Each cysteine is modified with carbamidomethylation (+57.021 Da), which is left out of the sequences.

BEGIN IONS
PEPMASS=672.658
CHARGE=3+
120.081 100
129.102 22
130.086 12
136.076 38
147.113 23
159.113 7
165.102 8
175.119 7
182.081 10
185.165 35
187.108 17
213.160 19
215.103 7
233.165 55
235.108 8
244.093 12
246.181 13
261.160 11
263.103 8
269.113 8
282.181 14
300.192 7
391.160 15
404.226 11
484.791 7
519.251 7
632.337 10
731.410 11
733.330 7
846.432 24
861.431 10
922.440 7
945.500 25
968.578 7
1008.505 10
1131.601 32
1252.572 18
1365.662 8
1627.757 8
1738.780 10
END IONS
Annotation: y1 147.113, y2 246.181, y6 733.330, y7 861.431, y8 1008.505, y10 1252.572, y11 1365.662, y13 1627.757, b2 261.160, y1-H2O 129.102, y1-NH3 130.086, y14-NH3 1738.780, a2 233.165, int DF-CO 235.108, int QD 244.093, int DF 263.103, int FQD 391.160, imm F 120.081
Shortlist:
#1 LFQDFLDEFKEDNEVK - near certain, 99%
Modified residues: none | Calculated monoisotopic mass: 2014.9524 Da | Bonds covered: 9 of 15 | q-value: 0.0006 | Residues whose order the peaks leave open: L1-F2, D4-F5, D7-E8, E11-E14

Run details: The study's record names Spodoptera frugiperda and Trichoplusia ni. Sample conditions: strain: Sf21; material: cells; extract: tryptic peptides, high pH reversed-phase prefractionated; method: MaxQuant Andromeda peak list, HCD FTMS. For digestion, trypsin was used. Where isotope peaks gave a fragment's charge, it was converted to its singly charged m/z.